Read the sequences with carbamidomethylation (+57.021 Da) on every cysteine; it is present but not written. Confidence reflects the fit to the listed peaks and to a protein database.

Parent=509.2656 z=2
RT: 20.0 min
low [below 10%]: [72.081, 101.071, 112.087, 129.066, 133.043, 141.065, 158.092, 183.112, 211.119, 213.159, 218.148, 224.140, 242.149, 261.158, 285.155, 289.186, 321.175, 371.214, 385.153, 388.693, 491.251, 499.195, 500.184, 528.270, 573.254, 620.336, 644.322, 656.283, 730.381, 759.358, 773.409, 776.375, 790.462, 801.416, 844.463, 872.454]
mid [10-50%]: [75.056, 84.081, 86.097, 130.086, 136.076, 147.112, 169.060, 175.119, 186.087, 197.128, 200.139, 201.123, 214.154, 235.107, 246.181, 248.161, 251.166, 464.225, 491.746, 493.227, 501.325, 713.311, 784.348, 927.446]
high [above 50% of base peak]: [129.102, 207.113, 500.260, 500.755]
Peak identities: 175.12: y1 | 501.33: y4 | 251.17: y4^2 | 776.38: y6 | 388.69: y6^2 | 242.15: b2 | 158.09: y1-NH3 | 371.21: y3-NH3 | 759.36: y6-NH3 | 224.14: b2-H2O | 385.15: b3-NH3 | 499.20: b4-H2O | 500.18: b4-NH3 | 101.07: a1 | 214.15: a2 | 500.26: precursor-H2O^2 | 500.76: precursor-NH3^2 | 86.10: immonium L/I | 112.09: immonium R-NH3 | 133.04: immonium C(cam)
Leading candidate: QICDIGRR
Match probability: 80%
Precursor neutral mass: 1016.517 Da

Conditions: The peptides result from digestion with trypsin.